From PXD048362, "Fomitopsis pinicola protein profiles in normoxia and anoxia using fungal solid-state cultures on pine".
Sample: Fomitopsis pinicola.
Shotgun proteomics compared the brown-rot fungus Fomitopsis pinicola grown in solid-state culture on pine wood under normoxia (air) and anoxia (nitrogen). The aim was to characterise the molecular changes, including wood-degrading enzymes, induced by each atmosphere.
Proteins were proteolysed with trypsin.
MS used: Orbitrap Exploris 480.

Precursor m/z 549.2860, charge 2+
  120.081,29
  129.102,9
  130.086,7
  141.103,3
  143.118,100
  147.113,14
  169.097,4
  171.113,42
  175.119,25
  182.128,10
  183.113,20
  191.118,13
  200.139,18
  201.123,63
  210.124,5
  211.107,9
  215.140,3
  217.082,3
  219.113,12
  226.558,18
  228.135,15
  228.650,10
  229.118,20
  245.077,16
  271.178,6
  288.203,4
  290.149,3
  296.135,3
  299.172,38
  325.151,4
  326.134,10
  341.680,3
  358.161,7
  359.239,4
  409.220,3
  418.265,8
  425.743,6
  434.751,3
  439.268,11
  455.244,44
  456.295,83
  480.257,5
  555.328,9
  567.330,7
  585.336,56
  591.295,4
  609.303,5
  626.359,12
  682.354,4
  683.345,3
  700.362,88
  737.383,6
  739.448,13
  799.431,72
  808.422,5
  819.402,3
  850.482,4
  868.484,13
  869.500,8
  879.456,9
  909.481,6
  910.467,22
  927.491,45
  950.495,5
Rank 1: FAAAYEQGIK - good, 90%
PTMs: none
Mass error: +1.9 ppm
Cleavages seen: 5 of 9
Protein: Citrate synthase (FOMPIDRAFT_1044595, S8EPS7)
Position in protein: 176-185
Order not shown by the fragments: Y5-I9
Matched peaks: Imm-F (120.081), y1+ (147.113), a2+ (191.118), b2+ (219.113), y8+ (879.456), y1-H2O+ (129.102), y1-NH3+ (130.086), y6+ (737.383), y9+ (950.495), y7+ (808.422), b3+ (290.149)
Probable second peptide in the scan: AVQVDEPALR, charge 2, m/z 549.30; its peaks: b2+ (171.113), y1+ (175.119), y2+ (288.203), b3+ (299.172), y3+ (359.239), y4+ (456.295), y5+ (585.336), y6+ (700.362), y7+ (799.431), y8+ (927.491)